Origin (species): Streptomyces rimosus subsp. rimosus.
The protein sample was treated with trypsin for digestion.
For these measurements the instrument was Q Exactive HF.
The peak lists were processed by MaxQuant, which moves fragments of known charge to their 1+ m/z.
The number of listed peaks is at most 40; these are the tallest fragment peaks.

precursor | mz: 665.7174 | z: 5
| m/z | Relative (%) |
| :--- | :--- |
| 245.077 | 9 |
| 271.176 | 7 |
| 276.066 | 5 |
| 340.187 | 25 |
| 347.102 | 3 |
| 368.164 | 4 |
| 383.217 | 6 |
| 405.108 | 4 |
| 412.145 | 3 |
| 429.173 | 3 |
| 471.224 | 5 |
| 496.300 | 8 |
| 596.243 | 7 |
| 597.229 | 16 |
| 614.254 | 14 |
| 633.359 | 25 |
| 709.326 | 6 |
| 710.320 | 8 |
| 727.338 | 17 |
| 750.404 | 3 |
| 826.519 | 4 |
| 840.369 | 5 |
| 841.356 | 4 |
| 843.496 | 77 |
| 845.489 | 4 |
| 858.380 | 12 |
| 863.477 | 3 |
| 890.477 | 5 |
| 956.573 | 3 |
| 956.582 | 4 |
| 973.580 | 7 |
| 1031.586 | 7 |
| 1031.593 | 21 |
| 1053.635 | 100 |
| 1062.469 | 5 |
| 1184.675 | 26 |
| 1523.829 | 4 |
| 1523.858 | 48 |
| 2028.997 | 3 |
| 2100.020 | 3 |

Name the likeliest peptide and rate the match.
QGAGDQGLMFGYAC[Carbamidomethyl]DETPELMPLPIHLAHR [firm]

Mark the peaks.
245.077: int. DE, 276.066: int. C[Carbamidomethyl]D, 340.187: int. PEL, 347.102: int. AC[Carbamidomethyl]D, 368.164: int. FGY, 383.217: y3, 405.108: int. C[Carbamidomethyl]DE, 412.145: b5-NH3, 429.173: b5, 496.300: y4, 596.243: b7-H2O, 597.229: b7-NH3, 614.254: b7, 633.359: y5, 709.326: b8-H2O, 727.338: b8, 840.369: b9-H2O, 841.356: b9-NH3, 843.496: y7, 858.380: b9, 956.582: y8, 1053.635: y9, 1062.469: b11, 1184.675: y10, 1523.858: y13, 2028.997: y17

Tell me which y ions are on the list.
y3, y4, y5, y7, y8, y9, y10, y13 and y17.